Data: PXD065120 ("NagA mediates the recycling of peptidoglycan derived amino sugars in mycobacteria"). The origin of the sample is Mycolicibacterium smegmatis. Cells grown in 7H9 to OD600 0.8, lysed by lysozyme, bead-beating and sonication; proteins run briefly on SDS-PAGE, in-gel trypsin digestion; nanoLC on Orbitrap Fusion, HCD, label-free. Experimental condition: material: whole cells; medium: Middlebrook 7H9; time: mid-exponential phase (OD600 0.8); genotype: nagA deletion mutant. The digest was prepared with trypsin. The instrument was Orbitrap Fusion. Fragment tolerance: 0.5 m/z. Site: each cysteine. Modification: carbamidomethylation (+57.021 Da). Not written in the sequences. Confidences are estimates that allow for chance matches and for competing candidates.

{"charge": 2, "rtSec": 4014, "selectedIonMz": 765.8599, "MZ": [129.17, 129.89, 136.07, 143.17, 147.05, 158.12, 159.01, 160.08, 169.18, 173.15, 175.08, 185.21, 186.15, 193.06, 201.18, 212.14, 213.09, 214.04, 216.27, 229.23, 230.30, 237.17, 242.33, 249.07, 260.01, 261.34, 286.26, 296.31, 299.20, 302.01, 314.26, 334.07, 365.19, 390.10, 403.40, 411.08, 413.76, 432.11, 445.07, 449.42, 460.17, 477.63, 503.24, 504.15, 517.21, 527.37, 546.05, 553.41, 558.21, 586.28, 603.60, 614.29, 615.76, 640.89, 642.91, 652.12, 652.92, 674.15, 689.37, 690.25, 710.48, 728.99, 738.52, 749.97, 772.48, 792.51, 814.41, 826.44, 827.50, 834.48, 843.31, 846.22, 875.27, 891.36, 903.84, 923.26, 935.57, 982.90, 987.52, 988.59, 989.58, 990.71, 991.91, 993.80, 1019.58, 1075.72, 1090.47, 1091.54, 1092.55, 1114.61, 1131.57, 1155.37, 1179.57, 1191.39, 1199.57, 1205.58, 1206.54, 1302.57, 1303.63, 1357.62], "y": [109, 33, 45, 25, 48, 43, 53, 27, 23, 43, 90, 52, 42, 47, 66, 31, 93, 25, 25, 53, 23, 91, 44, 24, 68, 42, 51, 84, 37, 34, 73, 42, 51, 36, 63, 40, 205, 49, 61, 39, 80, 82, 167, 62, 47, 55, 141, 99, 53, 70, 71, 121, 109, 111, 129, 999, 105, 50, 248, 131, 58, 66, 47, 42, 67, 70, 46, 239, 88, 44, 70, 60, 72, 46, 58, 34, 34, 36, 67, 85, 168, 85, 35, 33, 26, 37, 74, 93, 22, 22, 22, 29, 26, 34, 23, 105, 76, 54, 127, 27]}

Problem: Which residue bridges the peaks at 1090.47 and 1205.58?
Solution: Here the gap is 115.11, a match for aspartate (D) with its residue mass of 115.03.

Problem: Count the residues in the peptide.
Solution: It contains 12 residues.

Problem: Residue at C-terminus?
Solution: Arginine, i.e. R.

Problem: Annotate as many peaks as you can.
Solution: y_1 +R at 175.08, y_4 +AAW at 503.24, y_5 +W at 689.37, y_6 +H at 826.44, y_6^2 at 413.76, y_7 +Y at 989.58, y_8 +T at 1090.47, y_8^2 at 546.05, y_9 +D at 1205.58, y_10 +P at 1302.57, y_10^2 at 652.12, b_2 +LD at 229.23, y_1-NH3 at 158.12, y_10-H2O^2 at 642.91, a_2 at 201.18, a_7 at 814.41, imm(Y) at 136.07, imm(W) at 159.01, y_4 isotope at 504.15, y_5 isotope at 690.25, y_6 isotope at 827.50, y_7 isotope at 990.71, y_9 isotope at 1206.54

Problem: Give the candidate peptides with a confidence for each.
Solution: LDPDTYHWAAWR
Conf.: very strong, 99%

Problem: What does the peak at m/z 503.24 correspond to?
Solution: The identity of the m/z 503.24 peak is y_4: the last 4 residues (AAWR), charge 1+.